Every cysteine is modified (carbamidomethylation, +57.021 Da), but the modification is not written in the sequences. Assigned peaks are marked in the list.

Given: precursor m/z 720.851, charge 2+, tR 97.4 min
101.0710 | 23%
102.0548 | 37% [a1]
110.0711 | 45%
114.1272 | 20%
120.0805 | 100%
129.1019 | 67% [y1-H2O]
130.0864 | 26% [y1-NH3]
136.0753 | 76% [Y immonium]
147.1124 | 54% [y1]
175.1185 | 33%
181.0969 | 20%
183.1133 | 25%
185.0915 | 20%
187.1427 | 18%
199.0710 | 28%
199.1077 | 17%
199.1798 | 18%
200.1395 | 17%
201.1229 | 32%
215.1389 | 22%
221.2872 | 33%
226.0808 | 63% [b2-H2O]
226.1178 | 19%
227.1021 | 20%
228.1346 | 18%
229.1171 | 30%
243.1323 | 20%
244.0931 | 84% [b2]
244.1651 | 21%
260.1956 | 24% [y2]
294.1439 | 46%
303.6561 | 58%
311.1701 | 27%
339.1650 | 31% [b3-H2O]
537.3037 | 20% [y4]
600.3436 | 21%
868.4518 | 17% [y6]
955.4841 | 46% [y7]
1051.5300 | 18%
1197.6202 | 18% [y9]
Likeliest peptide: ENLESW[+31.9898]LNYLK
Conf.: very likely
Competing matches: none close
PTMs: dioxidation on W6
Calculated mass: 1439.6933 Da
Share of listed intensity explained: 42%
Cleavages seen: 6 of 10
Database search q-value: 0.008
Taxon: Homo sapiens
Observed mass: 1439.687 Da

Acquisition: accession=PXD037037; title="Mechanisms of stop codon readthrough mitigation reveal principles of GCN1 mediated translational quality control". Species listed for the study: Caenorhabditis elegans and Homo sapiens. The protease used was trypsin. Instrument: Q Exactive HF; fragmentation: HCD.